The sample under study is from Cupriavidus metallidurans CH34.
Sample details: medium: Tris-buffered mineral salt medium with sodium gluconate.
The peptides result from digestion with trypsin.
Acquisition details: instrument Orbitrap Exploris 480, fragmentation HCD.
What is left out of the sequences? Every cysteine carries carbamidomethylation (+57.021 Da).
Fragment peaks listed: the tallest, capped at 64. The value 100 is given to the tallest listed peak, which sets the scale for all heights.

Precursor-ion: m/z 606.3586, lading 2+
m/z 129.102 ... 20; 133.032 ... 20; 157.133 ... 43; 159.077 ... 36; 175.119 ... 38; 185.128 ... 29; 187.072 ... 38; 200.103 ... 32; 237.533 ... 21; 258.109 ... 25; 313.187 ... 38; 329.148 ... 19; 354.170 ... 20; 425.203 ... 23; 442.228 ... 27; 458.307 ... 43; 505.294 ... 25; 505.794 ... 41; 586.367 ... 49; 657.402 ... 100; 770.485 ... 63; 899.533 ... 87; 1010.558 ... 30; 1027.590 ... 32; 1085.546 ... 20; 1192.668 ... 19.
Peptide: LAQELAQAIVR 0.99
Modified residues: none; Chemical formula: C53H94N16O16; Theoretical neutral mass: 1210.7034 Da; Cleavages seen: 7 of 10; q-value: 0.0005; From protein: Arginine biosynthesis bifunctional protein ArgJ (argJ, Q1LIN7); Protein positions: 266-276; Organism: Cupriavidus metallidurans; Measured neutral mass: 1210.703 Da
Fragment ions: 157.133 a2 | 175.119 y1 | 185.128 b2 | 200.103 internal AQ | 258.109 internal QE | 313.187 b3 | 425.203 b4-NH3 | 442.228 b4 | 458.307 y4 | 505.294 y9-H2O^2+ | 586.367 y5 | 657.402 y6 | 770.485 y7 | 899.533 y8 | 1010.558 y9-NH3 | 1027.590 y9